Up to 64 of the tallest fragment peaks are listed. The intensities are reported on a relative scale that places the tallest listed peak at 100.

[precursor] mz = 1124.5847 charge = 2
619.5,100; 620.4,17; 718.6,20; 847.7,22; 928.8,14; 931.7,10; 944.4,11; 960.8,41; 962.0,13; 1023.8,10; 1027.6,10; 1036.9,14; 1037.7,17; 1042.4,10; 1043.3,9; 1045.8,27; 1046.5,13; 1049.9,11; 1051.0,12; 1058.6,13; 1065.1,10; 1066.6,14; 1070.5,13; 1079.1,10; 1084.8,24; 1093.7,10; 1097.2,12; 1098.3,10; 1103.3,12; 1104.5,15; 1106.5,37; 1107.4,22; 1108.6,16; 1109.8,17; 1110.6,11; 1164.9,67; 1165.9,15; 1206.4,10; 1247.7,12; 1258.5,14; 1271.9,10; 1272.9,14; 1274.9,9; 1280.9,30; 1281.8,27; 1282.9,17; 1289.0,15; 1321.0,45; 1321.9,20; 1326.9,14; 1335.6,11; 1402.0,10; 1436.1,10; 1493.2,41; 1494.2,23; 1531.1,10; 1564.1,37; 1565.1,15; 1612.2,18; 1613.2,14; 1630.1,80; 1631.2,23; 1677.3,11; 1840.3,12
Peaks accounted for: 619.5 y5 | 620.4 y5+i | 718.6 y6 | 847.7 y7 | 928.8 b10 | 960.8 y8 | 962.0 y8+i | 1084.8 b12 | 1164.9 y10 | 1165.9 y10+i | 1271.9 b14-NH3 | 1289.0 b14 | 1321.0 y12 | 1321.9 y12+i | 1402.0 b15 | 1436.1 y13 | 1493.2 y14 | 1494.2 y14+i | 1564.1 y15 | 1565.1 y15+i | 1630.1 b17 | 1631.2 b17+i | 1840.3 b19
Candidate peptides:
  LGQSADIAGDGVGFLEVPISFR, 99%
Mods: none
Molecular formula: C101H158N26O32
Intensity explained: 53%
Bonds covered: 10 of 21
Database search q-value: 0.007
Measured neutral mass: 2247.155 Da

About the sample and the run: Sample source (organism): Selaginella moellendorffii. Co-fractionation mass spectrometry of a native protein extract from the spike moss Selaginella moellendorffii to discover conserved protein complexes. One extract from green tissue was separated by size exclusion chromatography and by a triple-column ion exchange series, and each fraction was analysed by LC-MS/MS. Cleaved with trypsin. Acquisition instrument: Orbitrap Fusion Lumos. MS2 resolution: low (0.5 m/z tolerance).